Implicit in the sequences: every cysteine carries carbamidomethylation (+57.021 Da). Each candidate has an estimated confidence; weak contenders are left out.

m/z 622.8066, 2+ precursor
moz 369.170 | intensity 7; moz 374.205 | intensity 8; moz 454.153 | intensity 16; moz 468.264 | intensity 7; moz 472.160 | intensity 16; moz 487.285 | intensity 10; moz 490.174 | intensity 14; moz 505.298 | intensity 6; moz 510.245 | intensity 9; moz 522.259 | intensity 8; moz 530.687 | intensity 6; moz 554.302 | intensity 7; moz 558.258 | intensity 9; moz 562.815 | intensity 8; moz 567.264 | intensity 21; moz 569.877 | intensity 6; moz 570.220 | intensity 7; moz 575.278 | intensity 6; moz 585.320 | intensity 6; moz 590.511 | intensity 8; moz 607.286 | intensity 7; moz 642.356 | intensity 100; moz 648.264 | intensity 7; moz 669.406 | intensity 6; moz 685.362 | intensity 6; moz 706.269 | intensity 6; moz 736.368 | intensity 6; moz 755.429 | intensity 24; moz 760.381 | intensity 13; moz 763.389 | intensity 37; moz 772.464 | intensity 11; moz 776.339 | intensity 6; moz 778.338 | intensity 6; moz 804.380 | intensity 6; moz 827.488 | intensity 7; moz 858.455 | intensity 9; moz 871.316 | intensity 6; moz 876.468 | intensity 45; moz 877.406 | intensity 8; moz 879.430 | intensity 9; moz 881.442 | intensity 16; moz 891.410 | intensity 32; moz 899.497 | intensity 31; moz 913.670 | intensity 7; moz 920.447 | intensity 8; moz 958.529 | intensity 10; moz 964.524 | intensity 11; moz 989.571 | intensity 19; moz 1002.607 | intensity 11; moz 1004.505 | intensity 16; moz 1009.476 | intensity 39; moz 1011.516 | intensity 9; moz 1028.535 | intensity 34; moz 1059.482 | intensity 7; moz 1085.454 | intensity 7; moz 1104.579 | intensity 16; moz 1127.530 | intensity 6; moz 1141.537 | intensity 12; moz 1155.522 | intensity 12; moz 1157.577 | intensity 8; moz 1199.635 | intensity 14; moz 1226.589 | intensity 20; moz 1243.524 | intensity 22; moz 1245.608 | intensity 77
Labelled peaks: 642.356 [y5]; 899.497 [y8 +GSI]; 1028.535 [y9 +E]; 1157.577 [y10 +E]; 490.174 [b5]; 472.160 [b5-H2O]; 374.205 [internal-PLY]; 487.285 [internal-IPLY]
First choice: SEEGSIPLYIH (confidence 99%)
Modifications: none
Elemental formula: C56H85N13O19
Precursor mass error: -7.9 ppm
Bonds covered: 5 of 10
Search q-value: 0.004
Protein match: AAA+ ATPase domain-containing protein (PDIGIT_LOCUS14891, A0A9W4XX01)
Protein's organism: Periconia digitata
Precursor neutral mass: 1243.599 Da
Cleavage: one end was not made by the enzyme

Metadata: In terms of species, the sample is from Periconia digitata. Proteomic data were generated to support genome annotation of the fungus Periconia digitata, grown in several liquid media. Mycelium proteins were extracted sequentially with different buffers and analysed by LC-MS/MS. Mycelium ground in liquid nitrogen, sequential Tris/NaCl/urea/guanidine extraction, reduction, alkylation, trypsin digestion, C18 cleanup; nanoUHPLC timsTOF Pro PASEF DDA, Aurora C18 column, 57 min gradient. Experimental condition: strain: Y3 (CNCM I-4278); material: mycelium. Proteins were subjected to digestion with trypsin. Data acquired on timsTOF Pro.